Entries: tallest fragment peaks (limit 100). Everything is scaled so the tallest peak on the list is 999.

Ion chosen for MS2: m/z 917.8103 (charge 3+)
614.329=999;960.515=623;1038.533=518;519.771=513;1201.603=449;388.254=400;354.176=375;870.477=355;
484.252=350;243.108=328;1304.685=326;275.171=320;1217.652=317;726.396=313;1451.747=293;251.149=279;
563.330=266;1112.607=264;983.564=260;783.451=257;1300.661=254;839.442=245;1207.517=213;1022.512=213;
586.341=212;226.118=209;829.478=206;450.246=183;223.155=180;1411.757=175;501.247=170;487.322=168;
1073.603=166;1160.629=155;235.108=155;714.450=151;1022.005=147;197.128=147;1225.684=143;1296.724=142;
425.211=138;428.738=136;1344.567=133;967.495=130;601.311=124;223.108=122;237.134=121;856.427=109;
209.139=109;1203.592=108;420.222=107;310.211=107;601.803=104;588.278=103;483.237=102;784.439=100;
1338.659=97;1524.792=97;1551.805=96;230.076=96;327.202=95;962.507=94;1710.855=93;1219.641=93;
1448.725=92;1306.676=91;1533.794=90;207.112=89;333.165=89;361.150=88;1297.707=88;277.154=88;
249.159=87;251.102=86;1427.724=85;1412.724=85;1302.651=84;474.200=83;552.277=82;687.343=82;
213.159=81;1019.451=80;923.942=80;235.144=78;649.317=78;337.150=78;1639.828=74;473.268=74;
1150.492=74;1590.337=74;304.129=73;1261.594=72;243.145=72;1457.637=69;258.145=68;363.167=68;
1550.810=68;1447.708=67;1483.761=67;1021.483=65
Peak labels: y3 = 275.171; y4 = 388.254; y5 = 487.322; y7 = 714.450; y8 = 829.478; y9 = 960.515; y10 = 1073.603; y11 = 1160.629; y12 = 1217.652; y13 = 1304.685; y14 = 1451.747; y15 = 1550.810; b2 = 251.149; b4 = 501.247; b5 = 614.329; b7 = 839.442; b7^2 = 420.222; b8 = 967.495; b8^2 = 484.252; b9 = 1038.533; b9^2 = 519.771; b10 = 1201.603; b11 = 1300.661; y3-NH3 = 258.145; y15-NH3 = 1533.794; b4-H2O = 483.237; a2 = 223.155; int. AY-CO = 207.112; int. LV = 213.159; int. SY-CO = 223.108; int. PQ = 226.118; int. DN = 230.076; int. AY = 235.108; int. YL-CO = 249.159; int. SY = 251.102; int. YL = 277.154; int. NLV = 327.202; int. PQQ = 354.176; int. QAY = 363.167; int. PQQA = 425.211; int. IMDN = 474.200; int. PQQAY = 588.278; int. PQQAYV = 687.343; y15 isotope = 1551.805
Match: HISYLPQQAYVFSGSIMDNLVLGAK (near certain, 99%)
PTMs: none
Formula: C126H195N31O36S
Monoisotopic mass: 2750.4102 Da
Mass error: -0.4 ppm
Backbone bonds with an ion: 18 of 24
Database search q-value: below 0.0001
Protein: Peptide cleavage/export ABC transporter (IGS65_006450, A0AAX1K0V4)
Precursor neutral mass: 2750.409 Da
Residues the ladder does not order: H1-I2, S3-Y4, P6-Q7, N19-L20, G23-K25

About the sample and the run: The specimen is from Streptococcus mutans serotype C. Sample details: material: cytoplasmic membrane; medium: Terleckyj defined medium; genotype: srtA deletion. The protease here was trypsin. Mass spectrometer: Q Exactive HF.